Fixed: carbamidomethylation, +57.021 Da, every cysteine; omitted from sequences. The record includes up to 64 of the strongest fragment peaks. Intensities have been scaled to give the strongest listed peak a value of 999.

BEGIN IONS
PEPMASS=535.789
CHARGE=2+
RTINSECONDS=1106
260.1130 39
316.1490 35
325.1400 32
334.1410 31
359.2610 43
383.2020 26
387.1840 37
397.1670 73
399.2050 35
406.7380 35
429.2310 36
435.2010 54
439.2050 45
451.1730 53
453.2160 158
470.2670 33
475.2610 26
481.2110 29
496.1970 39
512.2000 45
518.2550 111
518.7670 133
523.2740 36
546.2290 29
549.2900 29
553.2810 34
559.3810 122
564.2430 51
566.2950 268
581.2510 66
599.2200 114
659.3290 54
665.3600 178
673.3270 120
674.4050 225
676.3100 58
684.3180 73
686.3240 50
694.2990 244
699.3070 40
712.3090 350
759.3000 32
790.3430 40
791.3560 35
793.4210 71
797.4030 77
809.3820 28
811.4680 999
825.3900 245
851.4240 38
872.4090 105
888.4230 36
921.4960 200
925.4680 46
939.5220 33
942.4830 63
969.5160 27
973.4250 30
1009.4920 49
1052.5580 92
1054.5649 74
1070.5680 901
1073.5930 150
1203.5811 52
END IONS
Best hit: MQHDSLIVK [very strong, 99%]
Elemental formula: C46H79N13O14S
Intensity explained: 53%
Cleavages seen: 7 of 8
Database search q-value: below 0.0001
From protein: 3,4-dihydroxy-2-butanone 4-phosphate synthase (ribB, A0A1M5Q283)
Position in protein: 205-213
Residues the ladder does not order: V8-K9
Interpreted peaks: 316.1490 -> internal DSL; 359.2610 -> y(3); 397.1670 -> b(3); 429.2310 -> internal DSLI; 470.2670 -> y(8)++; 512.2000 -> b(4); 559.3810 -> y(5); 599.2200 -> b(5); 674.4050 -> y(6); 684.3180 -> a(6); 694.2990 -> b(6)-H2O; 712.3090 -> b(6); 811.4680 -> y(7); 825.3900 -> b(7); 939.5220 -> y(8); 1070.5680 -> p

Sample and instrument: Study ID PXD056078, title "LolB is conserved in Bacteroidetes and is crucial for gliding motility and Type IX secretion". Taxonomy: Flavobacterium johnsoniae. Digestion of the proteins employed trypsin. Run on timsTOF Pro.